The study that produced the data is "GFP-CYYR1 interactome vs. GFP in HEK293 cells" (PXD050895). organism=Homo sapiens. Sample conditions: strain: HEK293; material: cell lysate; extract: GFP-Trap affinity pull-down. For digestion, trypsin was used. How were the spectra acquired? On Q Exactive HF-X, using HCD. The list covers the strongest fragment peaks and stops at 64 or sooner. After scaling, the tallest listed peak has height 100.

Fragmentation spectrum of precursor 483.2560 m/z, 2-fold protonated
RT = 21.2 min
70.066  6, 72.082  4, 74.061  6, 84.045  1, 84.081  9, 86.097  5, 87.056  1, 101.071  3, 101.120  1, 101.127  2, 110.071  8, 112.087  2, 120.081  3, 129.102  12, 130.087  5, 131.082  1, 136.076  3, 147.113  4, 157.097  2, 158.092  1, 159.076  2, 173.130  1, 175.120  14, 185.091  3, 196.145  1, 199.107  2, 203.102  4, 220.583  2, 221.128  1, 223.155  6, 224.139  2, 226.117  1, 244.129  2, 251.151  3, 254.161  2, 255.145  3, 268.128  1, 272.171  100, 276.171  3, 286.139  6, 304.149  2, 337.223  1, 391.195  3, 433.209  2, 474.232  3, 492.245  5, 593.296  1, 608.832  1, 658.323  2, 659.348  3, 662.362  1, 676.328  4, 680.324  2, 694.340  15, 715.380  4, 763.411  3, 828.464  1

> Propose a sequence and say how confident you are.
  TTTFKDPR (confidence 0.98)

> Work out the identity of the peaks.
70.07 is immonium P, 74.06 is a1, 84.08 is immonium K-NH3, 112.09 is immonium R-NH3, 120.08 is immonium F, 158.09 is y1-NH3, 175.12 is y1, 185.09 is b2-H2O, 203.10 is b2, 244.13 is internal KD, 254.16 is y2-H2O, 255.15 is y2-NH3, 272.17 is y2, 276.17 is internal FK, 286.14 is b3-H2O, 304.15 is b3, 391.20 is internal FKD, 433.21 is b4-H2O, 492.25 is internal TFKD, 662.36 is y5, 676.33 is b6-H2O, 694.34 is b6, 763.41 is y6

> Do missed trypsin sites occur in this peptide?
1, on the C-terminal side of K5.

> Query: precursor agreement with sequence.
m/z calculated: 483.2562. Resulting error: -0.4 ppm.